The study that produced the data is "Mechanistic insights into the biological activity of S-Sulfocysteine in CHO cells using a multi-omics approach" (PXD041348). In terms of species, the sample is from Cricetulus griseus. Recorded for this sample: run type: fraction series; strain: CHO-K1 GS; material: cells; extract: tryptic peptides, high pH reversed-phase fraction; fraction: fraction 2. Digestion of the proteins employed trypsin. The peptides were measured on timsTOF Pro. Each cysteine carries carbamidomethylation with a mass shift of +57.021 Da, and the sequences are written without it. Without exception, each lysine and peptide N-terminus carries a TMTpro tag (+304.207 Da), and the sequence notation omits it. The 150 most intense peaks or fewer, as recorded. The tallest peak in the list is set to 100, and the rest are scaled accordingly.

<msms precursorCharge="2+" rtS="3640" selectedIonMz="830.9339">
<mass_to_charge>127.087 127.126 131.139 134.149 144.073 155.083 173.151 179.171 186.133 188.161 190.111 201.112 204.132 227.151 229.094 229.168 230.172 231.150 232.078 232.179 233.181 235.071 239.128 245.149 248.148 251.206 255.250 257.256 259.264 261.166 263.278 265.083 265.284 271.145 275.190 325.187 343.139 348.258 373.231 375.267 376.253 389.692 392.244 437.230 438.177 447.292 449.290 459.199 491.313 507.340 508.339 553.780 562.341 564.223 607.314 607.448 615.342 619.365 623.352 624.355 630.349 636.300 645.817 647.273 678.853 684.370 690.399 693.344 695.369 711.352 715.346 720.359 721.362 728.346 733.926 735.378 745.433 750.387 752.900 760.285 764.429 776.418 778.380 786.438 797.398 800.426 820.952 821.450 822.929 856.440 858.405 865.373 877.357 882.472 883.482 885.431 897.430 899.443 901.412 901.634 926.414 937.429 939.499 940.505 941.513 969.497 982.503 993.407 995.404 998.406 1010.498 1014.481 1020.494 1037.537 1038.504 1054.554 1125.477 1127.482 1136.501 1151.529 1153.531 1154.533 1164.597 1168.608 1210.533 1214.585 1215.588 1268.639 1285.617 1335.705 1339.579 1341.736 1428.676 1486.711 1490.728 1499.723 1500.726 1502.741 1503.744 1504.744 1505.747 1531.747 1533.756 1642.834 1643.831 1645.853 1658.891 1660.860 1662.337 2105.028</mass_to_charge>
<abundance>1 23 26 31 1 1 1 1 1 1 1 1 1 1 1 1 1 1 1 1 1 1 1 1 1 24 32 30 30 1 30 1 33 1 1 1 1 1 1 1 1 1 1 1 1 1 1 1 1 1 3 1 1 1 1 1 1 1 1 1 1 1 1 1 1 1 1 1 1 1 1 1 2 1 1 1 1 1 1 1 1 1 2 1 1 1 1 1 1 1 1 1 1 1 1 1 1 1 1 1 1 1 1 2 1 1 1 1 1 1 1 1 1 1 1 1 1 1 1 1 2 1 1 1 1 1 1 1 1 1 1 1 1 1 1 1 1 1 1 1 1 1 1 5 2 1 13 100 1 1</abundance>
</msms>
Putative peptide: AACNGPYDGK (0.90)
Formula: C59[13C]14H115N15[15N]4O22S
Precursor error: -0.2 ppm
Explained intensity: 47%
Bonds covered: 9 of 9
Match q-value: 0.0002
Source protein: Glyoxalase domain-containing protein 4 (Glod4, G3HTG9)
Location: 43-52
Organism: Cricetulus griseus
Precursor neutral mass: 1659.853 Da
Order taken from the database: none
Fragment matches: reporter (127.126), reporter (131.139), reporter (134.149), a1 (348.258), b1 (376.253), b2 (447.292), y2-17 (491.313), y2 (508.339), b3 (607.314), b4 (721.362), a5 (750.387), b5 (778.380), y4 (786.438), b6-17 (858.405), y5 (883.482), y6 (940.505), y6 iso1 (941.513), a7 (1010.498), b7-18 (1020.494), y7-17 (1037.537), b7 (1038.504), y7 (1054.554), b8-17 (1136.501), b8 (1153.531), b8 iso1 (1154.533), b9 (1210.533), y8 (1214.585), y8 iso1 (1215.588), y9 (1285.617), precursor (1660.860)